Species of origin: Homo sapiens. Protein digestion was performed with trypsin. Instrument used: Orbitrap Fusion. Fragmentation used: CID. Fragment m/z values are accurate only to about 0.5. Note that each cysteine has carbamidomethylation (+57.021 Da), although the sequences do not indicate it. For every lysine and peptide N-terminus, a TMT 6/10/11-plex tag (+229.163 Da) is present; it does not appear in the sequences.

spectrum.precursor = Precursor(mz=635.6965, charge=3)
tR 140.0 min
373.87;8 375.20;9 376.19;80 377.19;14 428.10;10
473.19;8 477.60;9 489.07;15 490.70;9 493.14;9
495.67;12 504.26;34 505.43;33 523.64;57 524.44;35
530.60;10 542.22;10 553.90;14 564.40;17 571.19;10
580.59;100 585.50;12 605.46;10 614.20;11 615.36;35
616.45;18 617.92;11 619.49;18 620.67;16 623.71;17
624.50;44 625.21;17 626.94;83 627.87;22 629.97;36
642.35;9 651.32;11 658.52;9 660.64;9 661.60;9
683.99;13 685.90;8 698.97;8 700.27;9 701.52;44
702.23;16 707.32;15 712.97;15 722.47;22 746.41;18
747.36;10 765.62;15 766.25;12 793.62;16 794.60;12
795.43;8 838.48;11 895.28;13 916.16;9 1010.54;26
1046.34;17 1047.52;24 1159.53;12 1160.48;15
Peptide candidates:
1. IM[+15.9949]LGDEAALLEQK 98%
Formula: C78[13C]8H147N17[15N]2O26S
Theoretical neutral mass: 1904.0694 Da
Precursor mass error: -0.9 ppm
Share of listed intensity explained: 36%
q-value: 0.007
Taxon: Homo sapiens
Precursor neutral mass: 1904.068 Da
Residues the ladder does not order: I1-A8, L10-E11
Peak identities: 373.87 is y4++, 376.19 is y1+, 377.19 is y1+ iso1, 504.26 is y2+, 523.64 is b8++, 580.59 is b9++, 629.97 is parent-H2O+++, 642.35 is b4-H2O+, 701.52 is b11++, 746.41 is y4+, 747.36 is y4+ iso1, 765.62 is b12++, 1046.34 is b8+, 1159.53 is b9+